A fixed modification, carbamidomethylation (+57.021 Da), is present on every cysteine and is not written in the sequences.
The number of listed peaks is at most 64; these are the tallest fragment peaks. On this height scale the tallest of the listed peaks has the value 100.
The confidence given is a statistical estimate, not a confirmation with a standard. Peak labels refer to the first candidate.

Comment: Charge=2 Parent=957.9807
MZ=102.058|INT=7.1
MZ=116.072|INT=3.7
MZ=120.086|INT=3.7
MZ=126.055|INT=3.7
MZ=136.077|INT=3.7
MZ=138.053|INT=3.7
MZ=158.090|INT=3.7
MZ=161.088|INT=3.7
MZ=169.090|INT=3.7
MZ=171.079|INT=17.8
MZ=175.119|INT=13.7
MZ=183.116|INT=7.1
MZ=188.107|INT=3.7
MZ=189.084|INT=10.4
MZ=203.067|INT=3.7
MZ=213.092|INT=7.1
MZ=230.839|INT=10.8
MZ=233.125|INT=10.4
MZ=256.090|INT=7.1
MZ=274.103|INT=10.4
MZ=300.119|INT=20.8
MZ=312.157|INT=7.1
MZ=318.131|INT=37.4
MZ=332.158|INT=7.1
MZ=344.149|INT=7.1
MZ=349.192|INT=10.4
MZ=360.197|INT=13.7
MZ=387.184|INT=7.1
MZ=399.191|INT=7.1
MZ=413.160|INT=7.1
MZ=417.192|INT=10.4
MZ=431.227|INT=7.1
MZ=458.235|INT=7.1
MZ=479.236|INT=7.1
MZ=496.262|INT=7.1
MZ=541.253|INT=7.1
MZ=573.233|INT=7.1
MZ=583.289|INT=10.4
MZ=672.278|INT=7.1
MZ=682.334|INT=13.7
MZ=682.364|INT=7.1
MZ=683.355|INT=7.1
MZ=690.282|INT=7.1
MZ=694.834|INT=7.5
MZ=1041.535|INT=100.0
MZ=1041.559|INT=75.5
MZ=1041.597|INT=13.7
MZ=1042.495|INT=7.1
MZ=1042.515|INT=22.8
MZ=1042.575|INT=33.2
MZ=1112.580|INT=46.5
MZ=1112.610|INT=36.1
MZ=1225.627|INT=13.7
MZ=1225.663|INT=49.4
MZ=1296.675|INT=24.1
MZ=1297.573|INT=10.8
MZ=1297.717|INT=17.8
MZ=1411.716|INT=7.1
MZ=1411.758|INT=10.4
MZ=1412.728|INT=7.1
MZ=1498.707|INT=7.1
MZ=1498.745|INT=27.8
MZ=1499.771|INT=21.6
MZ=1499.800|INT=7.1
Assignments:
m/z 175.119: y1
m/z 349.192: y3
m/z 496.262: y4
m/z 583.289: y5
m/z 682.364: y6
m/z 1041.535: y9
m/z 1112.580: y10
m/z 1225.663: y11
m/z 1296.675: y12
m/z 1411.716: y13
m/z 1498.745: y14
m/z 189.084: b2
m/z 318.131: b3
m/z 417.192: b4
m/z 690.282: b7
m/z 158.090: y1-NH3
m/z 332.158: y3-NH3
m/z 479.236: y4-NH3
m/z 171.079: b2-H2O
m/z 300.119: b3-H2O
m/z 399.191: b4-H2O
m/z 672.278: b7-H2O
m/z 161.088: a2
m/z 203.067: SD internal
m/z 256.090: SDA-H2O internal
m/z 274.103: SDA internal
m/z 360.197: PYV internal
m/z 387.184: SDAL internal
m/z 431.227: APYV internal
m/z 102.058: imm. E
m/z 136.077: imm. Y
m/z 1412.728: y13 isotope
m/z 1499.771: y14 isotope
Peptide candidates:
* STEVSDALAPYVVSFSSR [0.99]
Error: +5.1 ppm
Matched intensity: 58%
Bond coverage: 13 of 17
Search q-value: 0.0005
Order taken from the database: S1-T2, P10-V12

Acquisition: Species: Vitis vinifera. The study optimises a vacuum-infiltration-centrifugation method to extract apoplastic fluid from grapevine leaves for simultaneous proteome and metabolome profiling. Two cultivars, Trincadeira and Regent, were sampled from clonal plants. Proteins were fractionated by 1D gel and digested in-gel. The sample: material: leaf apoplastic fluid; extract: apoplastic proteins, methanol/ammonium acetate precipitated, in-gel trypsin digest. Proteolysis was carried out with trypsin. Acquisition was done on TripleTOF 6600.